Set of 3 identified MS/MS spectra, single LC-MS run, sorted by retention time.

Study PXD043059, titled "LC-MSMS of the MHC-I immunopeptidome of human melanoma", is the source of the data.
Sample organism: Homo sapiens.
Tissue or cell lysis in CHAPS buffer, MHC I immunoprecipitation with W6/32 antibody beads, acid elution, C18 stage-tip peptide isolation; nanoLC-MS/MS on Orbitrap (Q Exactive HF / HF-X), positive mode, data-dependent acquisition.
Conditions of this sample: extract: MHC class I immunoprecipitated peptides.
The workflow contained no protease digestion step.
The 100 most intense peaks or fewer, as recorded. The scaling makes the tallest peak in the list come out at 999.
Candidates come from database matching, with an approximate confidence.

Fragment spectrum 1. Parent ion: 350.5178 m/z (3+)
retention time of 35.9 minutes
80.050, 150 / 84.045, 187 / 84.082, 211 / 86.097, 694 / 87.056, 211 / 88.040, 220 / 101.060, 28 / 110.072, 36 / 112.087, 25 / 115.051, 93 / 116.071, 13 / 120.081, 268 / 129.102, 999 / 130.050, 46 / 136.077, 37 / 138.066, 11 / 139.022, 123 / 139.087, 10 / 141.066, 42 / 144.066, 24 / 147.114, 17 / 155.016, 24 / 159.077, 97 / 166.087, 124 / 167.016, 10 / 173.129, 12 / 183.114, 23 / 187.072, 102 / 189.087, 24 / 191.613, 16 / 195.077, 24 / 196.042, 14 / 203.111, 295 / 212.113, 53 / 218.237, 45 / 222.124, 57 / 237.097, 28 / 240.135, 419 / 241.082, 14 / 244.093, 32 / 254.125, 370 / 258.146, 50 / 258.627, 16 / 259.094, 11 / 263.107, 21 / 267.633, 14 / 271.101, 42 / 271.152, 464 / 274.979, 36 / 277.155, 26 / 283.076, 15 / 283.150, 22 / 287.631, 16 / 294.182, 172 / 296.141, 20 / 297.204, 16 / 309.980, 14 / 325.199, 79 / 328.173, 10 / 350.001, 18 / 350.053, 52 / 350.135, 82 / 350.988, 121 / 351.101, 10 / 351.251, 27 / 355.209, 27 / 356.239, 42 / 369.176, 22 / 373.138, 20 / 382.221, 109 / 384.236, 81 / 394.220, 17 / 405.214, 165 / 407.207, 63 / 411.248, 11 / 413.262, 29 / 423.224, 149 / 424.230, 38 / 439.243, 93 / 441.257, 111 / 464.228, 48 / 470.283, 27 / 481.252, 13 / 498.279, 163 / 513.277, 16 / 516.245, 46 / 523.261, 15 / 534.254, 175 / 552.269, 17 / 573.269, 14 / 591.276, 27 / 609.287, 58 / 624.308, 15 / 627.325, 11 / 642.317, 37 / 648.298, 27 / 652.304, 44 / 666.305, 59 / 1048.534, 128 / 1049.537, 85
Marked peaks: [(84.05, "Imm-E-18"), (84.08, "Imm-K-17"), (86.10, "Imm-L/I"), (87.06, "a1"), (112.09, "Imm-R-17"), (115.05, "int. GG"), (120.08, "Imm-F"), (136.08, "b2^2"), (159.08, "int. GE-28"), (166.09, "y1"), (187.07, "int. GE"), (203.11, "y3-18^2"), (212.11, "y3^2"), (240.14, "int. EK-18"), (241.08, "int. EE-18"), (244.09, "int. GGE"), (254.13, "b2-17"), (258.15, "int. EK"), (259.09, "int. EE"), (267.63, "y4-18^2"), (271.15, "b2"), (277.16, "y2-17"), (294.18, "y2"), (296.14, "y5-18^2"), (356.24, "a3"), (373.14, "int. GGEE"), (384.24, "b3"), (405.21, "y3-18"), (413.26, "a4"), (423.22, "y3"), (424.23, "y3 isotope"), (441.26, "b4"), (470.28, "a5"), (481.25, "b5-17"), (498.28, "b5"), (534.25, "y4-18"), (552.27, "y4"), (591.28, "y5-18"), (609.29, "y5"), (627.33, "b6"), (648.30, "y6-18"), (666.31, "y6"), (1049.54, "precursor")]
Ranked matches:
1. NRLGGEEKF | firm
Precursor mass error: +1.3 ppm
Intensity explained: 62%
Organism: Homo sapiens
Order not shown by the fragments: N1-R2

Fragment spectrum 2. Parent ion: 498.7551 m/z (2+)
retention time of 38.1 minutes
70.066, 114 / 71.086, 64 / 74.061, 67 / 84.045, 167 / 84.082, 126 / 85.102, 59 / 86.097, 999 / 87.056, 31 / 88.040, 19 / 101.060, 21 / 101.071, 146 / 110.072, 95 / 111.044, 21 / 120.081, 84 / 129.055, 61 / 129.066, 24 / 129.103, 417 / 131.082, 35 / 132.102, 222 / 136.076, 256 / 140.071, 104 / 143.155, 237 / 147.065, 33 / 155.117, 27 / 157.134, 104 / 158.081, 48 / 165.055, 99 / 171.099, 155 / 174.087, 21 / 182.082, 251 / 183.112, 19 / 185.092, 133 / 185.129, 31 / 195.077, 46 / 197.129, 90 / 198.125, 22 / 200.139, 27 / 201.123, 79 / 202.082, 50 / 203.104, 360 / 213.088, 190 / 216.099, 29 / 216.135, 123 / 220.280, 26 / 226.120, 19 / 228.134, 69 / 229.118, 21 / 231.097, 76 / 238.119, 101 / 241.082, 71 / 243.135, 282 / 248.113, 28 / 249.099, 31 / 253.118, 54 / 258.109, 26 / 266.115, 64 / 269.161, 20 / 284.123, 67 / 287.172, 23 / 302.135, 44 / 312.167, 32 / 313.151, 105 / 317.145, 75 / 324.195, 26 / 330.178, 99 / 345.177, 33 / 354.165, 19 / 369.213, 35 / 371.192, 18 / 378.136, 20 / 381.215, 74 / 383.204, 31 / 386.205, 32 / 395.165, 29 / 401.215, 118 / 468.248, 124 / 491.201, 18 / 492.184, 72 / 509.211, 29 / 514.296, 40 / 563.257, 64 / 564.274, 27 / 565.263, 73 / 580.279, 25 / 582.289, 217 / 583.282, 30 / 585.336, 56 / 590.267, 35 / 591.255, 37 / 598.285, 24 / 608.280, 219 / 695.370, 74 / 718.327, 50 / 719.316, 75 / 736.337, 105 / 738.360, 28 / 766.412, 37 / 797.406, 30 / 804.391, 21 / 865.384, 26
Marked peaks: [(74.06, "Imm-T"), (84.05, "Imm-E-18"), (84.08, "Imm-K-17"), (86.10, "Imm-L/I"), (87.06, "Imm-N"), (136.08, "Imm-Y"), (182.08, "y1"), (203.10, "a2"), (213.09, "b2-18"), (231.10, "b2"), (253.12, "y2"), (269.16, "int. SKA-18"), (284.12, "b3-18"), (287.17, "int. SKA"), (302.14, "b3"), (312.17, "int. NSK-18"), (330.18, "int. NSK"), (381.22, "y3"), (386.21, "int. ALNS"), (401.22, "int. NSKA"), (468.25, "y4"), (564.27, "y5-18"), (565.26, "y5-17"), (582.29, "y5"), (598.29, "b6-18"), (695.37, "y6"), (766.41, "y7"), (797.41, "b8-18")]
Ranked matches:
1. ETALNSKAY | firm
Precursor mass error: +3.3 ppm
Intensity explained: 43%
Organism: Homo sapiens
Order not shown by the fragments: E1-T2

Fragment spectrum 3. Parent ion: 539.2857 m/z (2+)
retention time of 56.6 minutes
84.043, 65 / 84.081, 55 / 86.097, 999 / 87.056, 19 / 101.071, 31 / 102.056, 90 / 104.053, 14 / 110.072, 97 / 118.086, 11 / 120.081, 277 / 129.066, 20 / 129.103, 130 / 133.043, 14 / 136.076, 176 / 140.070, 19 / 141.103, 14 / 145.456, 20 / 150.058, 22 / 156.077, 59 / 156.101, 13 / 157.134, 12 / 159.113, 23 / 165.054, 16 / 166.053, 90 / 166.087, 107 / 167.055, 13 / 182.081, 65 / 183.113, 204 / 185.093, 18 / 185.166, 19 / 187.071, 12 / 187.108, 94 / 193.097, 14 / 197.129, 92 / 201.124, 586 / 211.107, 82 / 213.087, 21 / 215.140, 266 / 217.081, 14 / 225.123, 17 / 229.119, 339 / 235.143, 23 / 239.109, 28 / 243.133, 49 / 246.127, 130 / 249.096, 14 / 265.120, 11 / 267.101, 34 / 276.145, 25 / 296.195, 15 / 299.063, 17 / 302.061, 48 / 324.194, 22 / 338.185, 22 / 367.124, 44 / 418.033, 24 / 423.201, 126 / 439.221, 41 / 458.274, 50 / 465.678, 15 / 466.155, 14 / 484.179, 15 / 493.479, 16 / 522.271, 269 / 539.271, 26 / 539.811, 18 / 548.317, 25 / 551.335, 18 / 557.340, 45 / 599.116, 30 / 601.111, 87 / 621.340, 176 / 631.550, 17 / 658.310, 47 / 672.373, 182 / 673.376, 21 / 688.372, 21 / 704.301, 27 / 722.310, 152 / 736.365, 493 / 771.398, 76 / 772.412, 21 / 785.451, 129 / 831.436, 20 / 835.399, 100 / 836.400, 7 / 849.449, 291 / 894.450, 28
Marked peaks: [(84.04, "Imm-E-18"), (86.10, "Imm-L/I"), (102.06, "a1"), (104.05, "Imm-M"), (166.05, "y1"), (167.06, "y1 isotope"), (201.12, "a2"), (211.11, "b2-18"), (229.12, "b2"), (267.10, "y2"), (324.19, "b3-18"), (423.20, "y3"), (439.22, "b4-18"), (458.27, "y4-64"), (522.27, "y4"), (557.34, "y5-64"), (621.34, "y5"), (672.37, "y6-64"), (673.38, "y6-64 isotope"), (736.37, "y6"), (785.45, "y7-64"), (831.44, "y7-18"), (849.45, "y7")]
Ranked matches:
1. EVIDVVRTM(+15.99) | firm
Precursor mass error: +3.0 ppm
Intensity explained: 57%
Order not shown by the fragments: E1-V2